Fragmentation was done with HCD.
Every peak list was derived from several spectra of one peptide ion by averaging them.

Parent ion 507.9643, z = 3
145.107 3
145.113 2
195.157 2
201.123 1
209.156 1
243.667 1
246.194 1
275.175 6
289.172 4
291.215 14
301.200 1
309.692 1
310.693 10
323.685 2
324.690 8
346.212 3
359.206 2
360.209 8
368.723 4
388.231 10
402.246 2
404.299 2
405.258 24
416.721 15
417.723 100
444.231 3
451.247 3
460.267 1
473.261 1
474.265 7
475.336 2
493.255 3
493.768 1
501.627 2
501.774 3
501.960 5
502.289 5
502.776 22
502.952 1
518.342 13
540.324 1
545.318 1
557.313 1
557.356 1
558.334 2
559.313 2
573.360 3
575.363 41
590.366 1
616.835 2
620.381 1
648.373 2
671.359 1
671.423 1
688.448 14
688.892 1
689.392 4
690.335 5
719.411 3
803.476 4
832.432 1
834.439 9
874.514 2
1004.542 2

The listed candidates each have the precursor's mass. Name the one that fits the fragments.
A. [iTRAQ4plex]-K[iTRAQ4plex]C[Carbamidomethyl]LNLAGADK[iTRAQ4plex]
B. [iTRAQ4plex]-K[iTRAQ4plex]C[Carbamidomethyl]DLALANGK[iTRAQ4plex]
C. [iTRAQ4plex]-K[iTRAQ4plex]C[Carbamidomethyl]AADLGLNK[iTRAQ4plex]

C - [iTRAQ4plex]-K[iTRAQ4plex]C[Carbamidomethyl]AADLGLNK[iTRAQ4plex]. The b and y ions that match come to 6 for A, 4 for B and 19 for C.

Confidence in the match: 99%
Labelled peaks: 145.11 tag ion; 209.16 b1²⁺; 289.17 b2²⁺; 291.22 y1; 324.69 b3²⁺; 360.21 b4²⁺; 388.23 y2-NH3; 405.26 y2; 417.72 b5²⁺; 474.27 b6²⁺; 493.77 b7-H2O²⁺; 501.96 p-H2O³⁺; 502.29 p-NH3³⁺; 502.78 b7²⁺; 518.34 y3; 557.36 y4-H2O; 558.33 y4-NH3; 559.31 b8²⁺; 575.36 y4; 620.38 a3; 648.37 b3; 671.42 y5-NH3; 688.45 y5; 719.41 b4; 803.48 y6; 834.44 b5; 874.51 y7; 1004.54 b7